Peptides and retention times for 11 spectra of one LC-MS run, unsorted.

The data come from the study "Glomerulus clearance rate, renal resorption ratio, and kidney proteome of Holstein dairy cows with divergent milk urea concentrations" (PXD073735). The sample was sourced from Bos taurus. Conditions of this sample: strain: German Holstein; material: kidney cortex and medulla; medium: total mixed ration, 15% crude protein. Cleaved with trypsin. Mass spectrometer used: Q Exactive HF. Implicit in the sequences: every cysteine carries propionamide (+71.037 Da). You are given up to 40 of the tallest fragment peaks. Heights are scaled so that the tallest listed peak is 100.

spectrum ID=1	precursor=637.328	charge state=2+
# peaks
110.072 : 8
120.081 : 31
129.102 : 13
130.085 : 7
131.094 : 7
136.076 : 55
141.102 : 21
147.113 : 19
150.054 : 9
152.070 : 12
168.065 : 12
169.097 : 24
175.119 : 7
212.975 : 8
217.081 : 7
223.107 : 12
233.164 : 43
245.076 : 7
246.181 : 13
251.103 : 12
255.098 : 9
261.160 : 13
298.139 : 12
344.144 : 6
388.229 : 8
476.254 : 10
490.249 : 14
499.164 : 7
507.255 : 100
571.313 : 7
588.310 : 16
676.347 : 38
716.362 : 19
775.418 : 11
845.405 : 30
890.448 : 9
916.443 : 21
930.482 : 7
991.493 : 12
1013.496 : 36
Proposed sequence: FLPAEQAEVNR
Probability correct: 99%
Fragment annotation:
y1 175.119
y3 388.229
y5 588.310
y6 716.362
y7 845.405
y8 916.443
y9 1013.496
y9^2+ 507.255
b2 261.160
a2 233.164
internal PA-CO 141.102
internal PA 169.097
internal PAE 298.139
imm. F 120.081
Elution time: 36.0 minutes

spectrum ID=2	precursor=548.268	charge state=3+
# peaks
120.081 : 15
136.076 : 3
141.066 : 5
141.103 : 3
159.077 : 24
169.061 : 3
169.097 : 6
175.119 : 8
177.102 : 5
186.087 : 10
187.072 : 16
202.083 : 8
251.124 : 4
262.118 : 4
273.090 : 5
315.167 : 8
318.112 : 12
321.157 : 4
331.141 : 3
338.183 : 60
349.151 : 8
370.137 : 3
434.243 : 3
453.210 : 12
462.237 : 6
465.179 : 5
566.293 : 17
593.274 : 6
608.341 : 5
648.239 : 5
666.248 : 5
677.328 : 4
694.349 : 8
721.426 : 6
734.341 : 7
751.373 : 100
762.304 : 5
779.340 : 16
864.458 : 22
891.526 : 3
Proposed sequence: DAMFSNLIGQLDYR
Probability correct: 99%
Fragment annotation:
y1 175.119
y2 338.183
y3 453.210
y4 566.293
y5 694.349
y6 751.373
y7 864.458
b2 187.072
b3 318.112
b4 465.179
b7 779.340
y2-NH3 321.157
y5-NH3 677.328
y6-NH3 734.341
b2-H2O 169.061
b6-H2O 648.239
a2 159.077
internal GQ 186.087
internal SN 202.083
internal SNL 315.167
internal FSN-H2O 331.141
internal FSN 349.151
internal FSNL 462.237
imm. F 120.081
imm. Y 136.076
Likely co-fragmented peptide: GFGLLGSIFGK (2+), giving b3 262.118, y6 608.341, y7 721.426, y9 891.526
Elution time: 80.9 minutes

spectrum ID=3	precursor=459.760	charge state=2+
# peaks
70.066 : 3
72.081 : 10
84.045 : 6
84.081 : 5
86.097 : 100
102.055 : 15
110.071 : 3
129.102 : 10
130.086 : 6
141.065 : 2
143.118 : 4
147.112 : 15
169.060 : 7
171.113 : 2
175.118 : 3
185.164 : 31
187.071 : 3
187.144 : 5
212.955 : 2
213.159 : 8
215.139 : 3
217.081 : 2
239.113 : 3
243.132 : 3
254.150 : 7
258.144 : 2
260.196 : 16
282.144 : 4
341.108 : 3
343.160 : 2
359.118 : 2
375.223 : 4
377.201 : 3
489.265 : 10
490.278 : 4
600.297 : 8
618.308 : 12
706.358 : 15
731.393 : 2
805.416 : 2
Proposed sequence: LVSELTEK
Probability correct: 99%
Fragment annotation:
y1 147.112
y3 377.201
y4 490.278
y6 706.358
y7 805.416
b2 213.159
y1-H2O 129.102
y1-NH3 130.086
y2-H2O 258.144
a2 185.164
internal LT-CO 187.144
internal LT 215.139
internal SE 217.081
internal EL 243.132
imm. V 72.081
imm. E-H2O 84.045
imm. K-NH3 84.081
imm. L/I 86.097
imm. E 102.055
Elution time: 29.4 minutes

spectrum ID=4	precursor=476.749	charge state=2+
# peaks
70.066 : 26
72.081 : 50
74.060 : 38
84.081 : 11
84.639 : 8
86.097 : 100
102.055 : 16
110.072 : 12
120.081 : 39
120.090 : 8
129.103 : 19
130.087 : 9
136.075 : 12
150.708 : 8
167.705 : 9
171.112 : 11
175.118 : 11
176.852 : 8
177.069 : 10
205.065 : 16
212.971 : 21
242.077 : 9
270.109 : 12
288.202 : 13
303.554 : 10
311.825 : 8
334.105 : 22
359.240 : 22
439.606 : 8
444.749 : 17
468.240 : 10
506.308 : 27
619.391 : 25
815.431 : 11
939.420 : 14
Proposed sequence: M(ox)GELFALR
Probability correct: 99%
Fragment annotation:
y1 175.118
y2 288.202
y3 359.240
y4 506.308
y5 619.391
b2 205.065
b3 334.105
b3-CH4SO 270.109
a2 177.069
prec-CH4SO^2+ 444.749
prec-NH3^2+ 468.240
imm. L/I 86.097
imm. E 102.055
imm. F 120.081
Elution time: 53.0 minutes

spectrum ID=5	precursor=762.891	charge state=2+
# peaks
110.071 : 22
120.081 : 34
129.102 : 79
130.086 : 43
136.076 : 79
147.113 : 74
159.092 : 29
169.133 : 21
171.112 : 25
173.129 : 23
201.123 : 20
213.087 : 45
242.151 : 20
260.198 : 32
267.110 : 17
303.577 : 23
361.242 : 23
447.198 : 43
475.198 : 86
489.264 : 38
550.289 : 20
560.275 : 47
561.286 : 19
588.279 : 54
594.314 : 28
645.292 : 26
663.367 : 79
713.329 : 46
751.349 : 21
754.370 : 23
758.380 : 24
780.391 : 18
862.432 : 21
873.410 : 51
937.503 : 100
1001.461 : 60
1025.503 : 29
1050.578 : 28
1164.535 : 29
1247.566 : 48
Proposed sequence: (pyro)-QPEHLGLDQYTIK
Probability correct: 99%
Fragment annotation:
y1 147.113
y2 260.198
y3 361.242
y8 937.503
y9 1050.578
y10^2+ 594.314
b4 475.198
b5 588.279
b6 645.292
b7 758.380
b8 873.410
b9 1001.461
b10 1164.535
y1-H2O 129.102
y1-NH3 130.086
b11-H2O 1247.566
a4 447.198
prec-NH3^2+ 754.370
internal LG 171.112
internal EH 267.110
imm. H 110.071
imm. Y 136.076
Elution time: 57.9 minutes

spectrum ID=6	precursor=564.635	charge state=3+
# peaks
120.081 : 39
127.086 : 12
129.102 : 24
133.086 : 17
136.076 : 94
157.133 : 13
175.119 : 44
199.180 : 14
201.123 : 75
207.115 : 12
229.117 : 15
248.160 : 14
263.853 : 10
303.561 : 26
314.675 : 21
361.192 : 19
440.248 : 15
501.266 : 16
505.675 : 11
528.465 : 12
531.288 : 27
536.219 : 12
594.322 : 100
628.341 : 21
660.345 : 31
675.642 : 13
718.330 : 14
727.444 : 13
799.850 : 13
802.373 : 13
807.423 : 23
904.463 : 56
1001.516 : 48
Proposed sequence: APSLAPGPPPFGLEWR
Probability correct: 99%
Fragment annotation:
y1 175.119
y2 361.192
y5 660.345
y6 807.423
y7 904.463
y8 1001.516
y8^2+ 501.266
b5 440.248
b7 594.322
internal SL 201.123
imm. F 120.081
Elution time: 75.1 minutes

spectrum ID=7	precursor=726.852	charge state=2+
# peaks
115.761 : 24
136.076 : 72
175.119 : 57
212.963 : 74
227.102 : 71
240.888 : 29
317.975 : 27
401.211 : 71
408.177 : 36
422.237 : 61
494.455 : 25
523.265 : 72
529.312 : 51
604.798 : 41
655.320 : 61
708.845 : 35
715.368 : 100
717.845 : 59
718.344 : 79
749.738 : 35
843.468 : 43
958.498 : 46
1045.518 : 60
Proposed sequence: (ac)-TTYSDKGEKPER
Probability correct: 99%
Fragment annotation:
y1 175.119
y3 401.211
y4 529.312
y6 715.368
y7 843.468
y7^2+ 422.237
y8 958.498
y9 1045.518
y9^2+ 523.265
y10^2+ 604.798
y11^2+ 655.320
b3 408.177
b2-H2O 227.102
prec-H2O^2+ 717.845
prec-NH3^2+ 718.344
imm. Y 136.076
Elution time: 14.0 minutes

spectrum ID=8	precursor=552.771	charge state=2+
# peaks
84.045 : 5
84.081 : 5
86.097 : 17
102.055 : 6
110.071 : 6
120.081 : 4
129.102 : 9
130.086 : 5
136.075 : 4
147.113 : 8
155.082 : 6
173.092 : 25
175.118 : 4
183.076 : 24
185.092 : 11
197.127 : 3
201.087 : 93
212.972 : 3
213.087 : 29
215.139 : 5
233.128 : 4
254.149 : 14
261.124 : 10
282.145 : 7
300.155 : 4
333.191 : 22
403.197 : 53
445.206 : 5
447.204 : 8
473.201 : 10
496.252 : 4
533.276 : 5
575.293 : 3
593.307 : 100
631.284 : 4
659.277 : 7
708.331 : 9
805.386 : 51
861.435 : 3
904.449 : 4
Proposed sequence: EAVPDPYWK
Probability correct: 99%
Fragment annotation:
y1 147.113
y2 333.191
y3 496.252
y4 593.307
y5 708.331
y6 805.386
y6^2+ 403.197
y7 904.449
b2 201.087
b3 300.155
y1-H2O 129.102
y1-NH3 130.086
y4-H2O 575.293
b2-H2O 183.076
b3-H2O 282.145
a1 102.055
a2 173.092
internal PD-CO 185.092
internal VP 197.127
internal PD 213.087
internal PY-CO 233.128
internal PY 261.124
internal PYW 447.204
internal PDPY 473.201
internal PDPYW 659.277
imm. E-H2O 84.045
imm. K-NH3 84.081
imm. Y 136.075
Elution time: 45.6 minutes

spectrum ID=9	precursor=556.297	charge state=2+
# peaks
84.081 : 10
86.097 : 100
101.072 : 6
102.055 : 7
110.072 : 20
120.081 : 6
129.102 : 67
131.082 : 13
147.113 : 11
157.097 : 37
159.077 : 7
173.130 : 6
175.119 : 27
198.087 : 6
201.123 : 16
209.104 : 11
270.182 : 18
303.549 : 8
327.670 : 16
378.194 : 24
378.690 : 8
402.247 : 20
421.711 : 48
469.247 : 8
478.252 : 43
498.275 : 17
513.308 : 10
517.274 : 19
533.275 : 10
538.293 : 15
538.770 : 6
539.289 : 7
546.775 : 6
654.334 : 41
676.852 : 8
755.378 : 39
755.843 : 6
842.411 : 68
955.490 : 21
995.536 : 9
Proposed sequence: GVLSTHDNIR
Probability correct: 99%
Fragment annotation:
y1 175.119
y3 402.247
y4 517.274
y5 654.334
y5^2+ 327.670
y6 755.378
y6^2+ 378.194
y7 842.411
y7^2+ 421.711
y8 955.490
y8^2+ 478.252
b2 157.097
b3 270.182
a2 129.102
internal LS-CO 173.130
internal LS 201.123
imm. L/I 86.097
imm. H 110.072
Elution time: 22.4 minutes

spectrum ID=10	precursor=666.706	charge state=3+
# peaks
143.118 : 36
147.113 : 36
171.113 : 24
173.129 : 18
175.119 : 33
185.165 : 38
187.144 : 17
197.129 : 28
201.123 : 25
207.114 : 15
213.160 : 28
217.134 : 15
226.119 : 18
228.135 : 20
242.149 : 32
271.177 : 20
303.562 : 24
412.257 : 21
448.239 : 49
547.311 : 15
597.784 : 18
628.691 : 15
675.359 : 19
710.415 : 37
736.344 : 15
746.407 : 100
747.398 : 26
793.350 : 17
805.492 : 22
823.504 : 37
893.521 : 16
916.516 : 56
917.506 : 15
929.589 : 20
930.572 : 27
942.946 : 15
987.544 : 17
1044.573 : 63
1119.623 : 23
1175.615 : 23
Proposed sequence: QLAVLGAGLMGAGIAQVSVDK
Probability correct: 99%
Fragment annotation:
y1 147.113
y4 448.239
y5 547.311
y6 675.359
y7 746.407
y9 916.516
y10 987.544
y11 1044.573
y12 1175.615
b2 242.149
b4 412.257
b8 710.415
b9 823.504
b9-H2O 805.492
internal AV-CO 143.118
internal AV 171.113
internal VL-CO 185.165
internal VL 213.160
internal QV 228.135
Elution time: 78.7 minutes

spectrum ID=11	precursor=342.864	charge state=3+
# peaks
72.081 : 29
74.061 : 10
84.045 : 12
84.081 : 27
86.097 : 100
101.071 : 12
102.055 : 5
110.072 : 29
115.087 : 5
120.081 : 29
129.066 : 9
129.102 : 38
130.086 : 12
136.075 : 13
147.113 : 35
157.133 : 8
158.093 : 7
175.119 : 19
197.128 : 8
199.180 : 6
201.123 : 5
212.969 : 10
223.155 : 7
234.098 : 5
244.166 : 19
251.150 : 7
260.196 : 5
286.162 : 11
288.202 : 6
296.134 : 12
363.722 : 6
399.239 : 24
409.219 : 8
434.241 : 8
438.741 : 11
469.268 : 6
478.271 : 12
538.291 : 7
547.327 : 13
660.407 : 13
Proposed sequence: AGTHILCIK
Probability correct: 99%
Fragment annotation:
y1 147.113
y1^2+ 74.061
y2 260.196
y3 434.241
y4 547.327
y5 660.407
y6^2+ 399.239
y8^2+ 478.271
b2 129.066
y1-H2O 129.102
y1-NH3 130.086
y8-H2O^2+ 469.268
a2 101.071
internal HI-CO 223.155
internal HI 251.150
internal GTH 296.134
internal GTHI 409.219
imm. K-NH3 84.081
imm. L/I 86.097
imm. H 110.072
Elution time: 29.1 minutes